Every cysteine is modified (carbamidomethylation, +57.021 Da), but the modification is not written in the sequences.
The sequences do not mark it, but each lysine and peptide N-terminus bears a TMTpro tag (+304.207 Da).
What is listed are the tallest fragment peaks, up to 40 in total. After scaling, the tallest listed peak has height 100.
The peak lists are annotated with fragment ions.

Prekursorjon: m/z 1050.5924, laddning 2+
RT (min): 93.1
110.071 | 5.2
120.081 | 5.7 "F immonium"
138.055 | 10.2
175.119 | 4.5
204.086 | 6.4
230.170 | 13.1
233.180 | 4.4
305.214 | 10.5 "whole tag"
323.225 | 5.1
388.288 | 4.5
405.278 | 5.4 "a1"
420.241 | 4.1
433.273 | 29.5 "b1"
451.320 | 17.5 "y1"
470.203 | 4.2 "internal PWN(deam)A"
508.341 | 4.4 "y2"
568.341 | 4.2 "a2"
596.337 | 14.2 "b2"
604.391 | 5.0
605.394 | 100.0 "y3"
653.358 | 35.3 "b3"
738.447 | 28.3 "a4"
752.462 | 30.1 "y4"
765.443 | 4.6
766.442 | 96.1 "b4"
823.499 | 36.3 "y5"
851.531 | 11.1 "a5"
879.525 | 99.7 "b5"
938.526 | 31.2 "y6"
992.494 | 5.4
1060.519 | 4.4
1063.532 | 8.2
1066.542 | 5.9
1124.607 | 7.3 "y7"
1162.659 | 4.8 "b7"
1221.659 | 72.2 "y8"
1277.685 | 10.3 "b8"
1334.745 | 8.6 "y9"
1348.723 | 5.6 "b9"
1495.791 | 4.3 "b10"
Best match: QYGIIPWN(deam)AFPGK
Match probability: 0.99
Monoisotopic mass: 2099.1701 Da
Precursor mass error: +0.1 ppm
Explained intensity: 88%
Backbone bonds with an ion: 12 of 12
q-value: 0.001

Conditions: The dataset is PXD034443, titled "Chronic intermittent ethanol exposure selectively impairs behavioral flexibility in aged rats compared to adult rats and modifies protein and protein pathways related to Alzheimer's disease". Sampled organism(s): Rattus norvegicus. Sample details: material: hippocampus; time: young adult (8 weeks old at start); tmt mix: ethanol gavage and water gavage rats; fraction: 15. Cleaved with trypsin. Acquisition instrument: Q Exactive HF.